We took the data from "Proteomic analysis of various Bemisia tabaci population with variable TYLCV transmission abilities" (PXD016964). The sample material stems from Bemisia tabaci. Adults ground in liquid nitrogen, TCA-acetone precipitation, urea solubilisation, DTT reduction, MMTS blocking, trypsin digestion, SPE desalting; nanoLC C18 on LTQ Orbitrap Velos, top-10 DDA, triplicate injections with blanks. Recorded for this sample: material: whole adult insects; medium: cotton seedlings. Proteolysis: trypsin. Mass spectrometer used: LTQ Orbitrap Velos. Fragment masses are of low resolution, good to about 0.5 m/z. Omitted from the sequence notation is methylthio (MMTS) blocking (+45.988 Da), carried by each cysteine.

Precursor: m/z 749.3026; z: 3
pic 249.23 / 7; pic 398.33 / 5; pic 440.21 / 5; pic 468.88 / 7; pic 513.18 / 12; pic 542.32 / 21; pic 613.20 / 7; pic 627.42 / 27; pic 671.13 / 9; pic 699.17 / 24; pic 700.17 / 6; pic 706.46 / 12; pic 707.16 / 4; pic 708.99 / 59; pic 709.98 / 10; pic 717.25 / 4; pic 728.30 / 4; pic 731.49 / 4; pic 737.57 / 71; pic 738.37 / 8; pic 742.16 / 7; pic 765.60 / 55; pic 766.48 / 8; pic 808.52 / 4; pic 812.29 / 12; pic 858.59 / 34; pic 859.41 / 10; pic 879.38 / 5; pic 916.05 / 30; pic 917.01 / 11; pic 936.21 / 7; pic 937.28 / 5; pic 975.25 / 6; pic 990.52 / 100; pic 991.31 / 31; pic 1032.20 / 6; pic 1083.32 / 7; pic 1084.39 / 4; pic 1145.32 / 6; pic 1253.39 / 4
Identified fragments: 613.20 = y5, 742.16 = y6 +E, 879.38 = y7 +H, 440.21 = y7^2, 936.21 = y8 +G, 468.88 = y8^2, 1083.32 = y9 +F, 542.32 = y9^2, 1253.39 = y11 +GI, 627.42 = y11^2, 708.99 = y12^2 +Y, 765.60 = y13^2 +L, 858.59 = y14^2 +W, 916.05 = y15^2 +D, 990.52 = y16^2 +C, 706.46 = y17^3 +H, 717.25 = b5, 513.18 = b4-18, 699.17 = b5-18, 812.29 = b6-18, 975.25 = b7-18, 1032.20 = b8-18, 1145.32 = b9-18, 700.17 = b5-18 isotope, 937.28 = y8 isotope, 1084.39 = y9 isotope
Matches:
* EHCDWLYGIFGHETSCTR [99%]
Modifications: only the fixed ones
Molecular formula: C96H136N26O29S4
Theoretical neutral mass: 2244.8849 Da
Bond coverage: 12 of 17
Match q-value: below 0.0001
Measured neutral mass: 2244.886 Da